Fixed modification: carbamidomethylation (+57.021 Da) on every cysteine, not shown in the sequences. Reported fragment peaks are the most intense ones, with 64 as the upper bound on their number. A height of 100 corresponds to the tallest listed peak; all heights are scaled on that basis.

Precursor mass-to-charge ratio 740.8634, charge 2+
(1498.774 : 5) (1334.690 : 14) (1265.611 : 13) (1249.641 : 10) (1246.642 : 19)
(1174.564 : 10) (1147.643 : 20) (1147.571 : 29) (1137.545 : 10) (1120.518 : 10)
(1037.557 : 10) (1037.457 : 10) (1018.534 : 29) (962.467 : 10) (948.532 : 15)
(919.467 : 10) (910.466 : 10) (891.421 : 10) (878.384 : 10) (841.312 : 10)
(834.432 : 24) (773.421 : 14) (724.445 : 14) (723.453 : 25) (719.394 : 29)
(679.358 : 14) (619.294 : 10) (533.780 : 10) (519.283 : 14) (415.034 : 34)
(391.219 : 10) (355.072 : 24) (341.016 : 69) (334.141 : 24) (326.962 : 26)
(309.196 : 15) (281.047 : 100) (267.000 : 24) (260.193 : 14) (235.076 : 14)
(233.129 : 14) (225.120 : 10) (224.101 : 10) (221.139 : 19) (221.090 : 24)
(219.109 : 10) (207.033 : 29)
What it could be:
  M(+15.99)SVEALDSLSGDLK, 99%
Modified residues: oxidation on M1 | Elemental formula: C61H105N15O25S | Precursor error: -0.3 ppm | Intensity explained: 23% | Backbone bonds with an ion: 7 of 13 | Precursor neutral mass: 1479.712 Da | Order taken from the database: M1-S2, A5-L6, S8-L9, S10-D12, L13-K14
Assignments:
235.08	b(2)+
260.19	y(2)+
334.14	b(3)+
519.28	y(5)+
719.39	y(7)+
834.43	y(8)+
962.47	b(9)+
1018.53	y(10)+
1147.57	y(11)+
1246.64	y(12)+

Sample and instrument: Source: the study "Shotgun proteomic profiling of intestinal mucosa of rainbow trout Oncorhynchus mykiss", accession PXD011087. Sample organism: Oncorhynchus mykiss. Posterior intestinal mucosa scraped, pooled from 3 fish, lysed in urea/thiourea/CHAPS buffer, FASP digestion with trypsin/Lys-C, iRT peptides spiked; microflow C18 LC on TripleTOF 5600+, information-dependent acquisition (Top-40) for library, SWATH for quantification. Sample conditions: material: posterior intestinal mucosa; treatment: Yersinia ruckeri biotype 1 (CSF007-82) bath exposure; time: 3 days post exposure; extract: FASP tryptic digest. The protein sample was treated with trypsin for digestion. Source instrument: TripleTOF 5600.